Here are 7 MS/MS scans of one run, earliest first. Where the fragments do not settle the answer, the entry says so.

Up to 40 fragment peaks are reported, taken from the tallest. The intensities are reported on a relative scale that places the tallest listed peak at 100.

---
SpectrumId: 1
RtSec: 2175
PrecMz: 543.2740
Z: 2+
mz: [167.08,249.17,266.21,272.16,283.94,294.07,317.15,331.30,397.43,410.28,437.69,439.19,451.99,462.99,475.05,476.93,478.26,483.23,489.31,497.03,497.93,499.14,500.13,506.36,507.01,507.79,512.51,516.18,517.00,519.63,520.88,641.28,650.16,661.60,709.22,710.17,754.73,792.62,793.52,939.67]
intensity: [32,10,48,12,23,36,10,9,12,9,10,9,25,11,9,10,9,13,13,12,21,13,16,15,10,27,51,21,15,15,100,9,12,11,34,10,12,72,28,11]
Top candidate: none found

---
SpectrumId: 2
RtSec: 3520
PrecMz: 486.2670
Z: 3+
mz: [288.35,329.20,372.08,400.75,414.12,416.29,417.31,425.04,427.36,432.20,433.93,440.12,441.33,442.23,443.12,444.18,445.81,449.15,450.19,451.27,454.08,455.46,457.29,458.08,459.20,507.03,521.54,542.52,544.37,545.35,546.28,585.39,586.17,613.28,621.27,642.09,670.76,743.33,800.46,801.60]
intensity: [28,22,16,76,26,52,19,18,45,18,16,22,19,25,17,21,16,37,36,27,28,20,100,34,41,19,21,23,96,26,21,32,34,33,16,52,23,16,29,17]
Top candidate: (cam)-RSIQEELQQLR, likely
Fragment assignments: 288.35 -> y2 | 416.29 -> y3 | 544.37 -> y4 | 329.20 -> y5 2+ | 414.12 -> b3 | 542.52 -> b4 | 800.46 -> b6 | 400.75 -> b6 2+ | 457.29 -> b7 2+ | 521.54 -> b8 2+ | 585.39 -> b9 2+ | 642.09 -> b10 2+ | 417.31 -> y3 isotope | 545.35 -> y4 isotope | 801.60 -> b6 isotope

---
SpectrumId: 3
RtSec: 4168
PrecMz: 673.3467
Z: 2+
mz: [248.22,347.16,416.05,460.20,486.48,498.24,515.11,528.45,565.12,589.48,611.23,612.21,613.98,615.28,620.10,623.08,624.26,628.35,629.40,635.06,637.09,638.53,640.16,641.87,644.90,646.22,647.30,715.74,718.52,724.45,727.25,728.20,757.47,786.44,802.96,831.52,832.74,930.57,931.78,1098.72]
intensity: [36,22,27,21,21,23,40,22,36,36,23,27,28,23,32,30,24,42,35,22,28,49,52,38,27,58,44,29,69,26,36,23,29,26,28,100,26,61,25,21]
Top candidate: GDGE(cam)VLEEIVTK, unlikely; GD(cam)GEVLEEIVTK, unlikely; (cam)-GDGEVLEEIVTK, unlikely
Fragment assignments, taking the likeliest candidate: 248.22 -> y2 | 347.16 -> y3 | 460.20 -> y4 | 589.48 -> y5 | 718.52 -> y6 | 831.52 -> y7 | 930.57 -> y8 | 644.90 -> y11 2+ | 416.05 -> b4 | 515.11 -> b5 | 628.35 -> b6 | 757.47 -> b7 | 1098.72 -> b10 or y9-H2O

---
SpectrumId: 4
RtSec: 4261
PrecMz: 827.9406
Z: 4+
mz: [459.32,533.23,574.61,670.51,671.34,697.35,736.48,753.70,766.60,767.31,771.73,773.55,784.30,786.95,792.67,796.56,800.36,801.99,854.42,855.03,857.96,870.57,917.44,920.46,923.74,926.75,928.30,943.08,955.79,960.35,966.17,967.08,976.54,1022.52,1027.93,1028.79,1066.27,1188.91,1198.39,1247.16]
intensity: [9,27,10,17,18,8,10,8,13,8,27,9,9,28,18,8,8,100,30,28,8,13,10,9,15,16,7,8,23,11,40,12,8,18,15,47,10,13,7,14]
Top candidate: no peptide assigned

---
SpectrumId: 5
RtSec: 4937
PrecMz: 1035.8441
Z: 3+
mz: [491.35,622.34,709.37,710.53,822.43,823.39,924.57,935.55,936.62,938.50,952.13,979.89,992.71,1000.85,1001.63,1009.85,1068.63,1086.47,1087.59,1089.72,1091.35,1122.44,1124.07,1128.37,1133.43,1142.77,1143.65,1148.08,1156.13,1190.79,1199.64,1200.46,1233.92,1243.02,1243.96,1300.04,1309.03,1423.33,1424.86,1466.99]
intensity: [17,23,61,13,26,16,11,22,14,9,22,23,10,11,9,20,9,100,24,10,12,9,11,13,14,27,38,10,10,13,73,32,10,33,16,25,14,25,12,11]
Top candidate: (cam)-VLYDAEISQIHQSVTDTNVILSMDNSR, unlikely; VLYDAEISQIH(cam)QSVTDTNVILSMDNSR, unlikely
Fragment assignments, taking the likeliest candidate: 491.35 -> y4 | 622.34 -> y5 | 709.37 -> y6 | 822.43 -> y7 | 935.55 -> y8 | 979.89 -> b17 2+ | 1086.47 -> b19 2+ | 1142.77 -> b20 2+ | 1243.02 -> b22 2+ | 1233.92 -> b22-H2O 2+ | 710.53 -> y6 isotope | 823.39 -> y7 isotope | 936.62 -> y8 isotope

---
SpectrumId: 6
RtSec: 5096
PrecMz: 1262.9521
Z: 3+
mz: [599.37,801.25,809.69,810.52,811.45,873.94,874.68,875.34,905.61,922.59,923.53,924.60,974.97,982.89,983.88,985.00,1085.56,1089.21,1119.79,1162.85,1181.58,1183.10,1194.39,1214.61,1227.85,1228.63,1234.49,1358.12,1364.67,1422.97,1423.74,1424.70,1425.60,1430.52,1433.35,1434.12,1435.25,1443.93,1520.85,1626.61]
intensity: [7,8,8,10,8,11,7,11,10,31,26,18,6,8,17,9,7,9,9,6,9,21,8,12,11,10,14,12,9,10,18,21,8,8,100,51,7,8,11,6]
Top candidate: YFSSNPIIPSQSAASSAIAFQPVGTGGVQLC(cam)GGGSTGSK at M+1, unlikely; YFSSNPIIPSQSAASSAIAFQ(deam)PVGTGGVQLC(cam)GGGSTGSK, unlikely; YFSSNPIIPSQSAASSAIAFQPVGTGGVQ(deam)LC(cam)GGGSTGSK, unlikely; YFSSNPIIPSQ(deam)SAASSAIAFQPVGTGGVQLC(cam)GGGSTGSK, unlikely
Fragment assignments, taking the likeliest candidate: 810.52 -> y9 | 1422.97 -> y16 | 873.94 -> y19 2+ | 982.89 -> y21 2+ | 599.37 -> b5 | 922.59 -> b8 | 1234.49 -> b11 | 905.61 -> b8-NH3 or y10-H2O

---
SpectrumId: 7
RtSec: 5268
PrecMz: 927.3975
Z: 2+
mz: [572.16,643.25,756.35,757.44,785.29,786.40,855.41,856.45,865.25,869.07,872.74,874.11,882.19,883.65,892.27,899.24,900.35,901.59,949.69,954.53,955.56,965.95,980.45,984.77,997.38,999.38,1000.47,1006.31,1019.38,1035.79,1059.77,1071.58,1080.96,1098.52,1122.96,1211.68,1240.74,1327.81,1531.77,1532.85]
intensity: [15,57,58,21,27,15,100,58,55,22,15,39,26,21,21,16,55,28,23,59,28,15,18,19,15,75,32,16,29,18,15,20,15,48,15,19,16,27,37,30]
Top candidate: HDDGTQSDSENAGAHRR at M+1, possible
Fragment assignments: 997.38 -> y9 | 1327.81 -> y12 | 980.45 -> y9-NH3

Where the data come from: Species sampled: Homo sapiens. The proteins had been digested by trypsin. The mass spectrometer used was LTQ Orbitrap Elite, with CID as the fragmentation method. Fragments were measured at unit resolution, so match them within 0.5 m/z.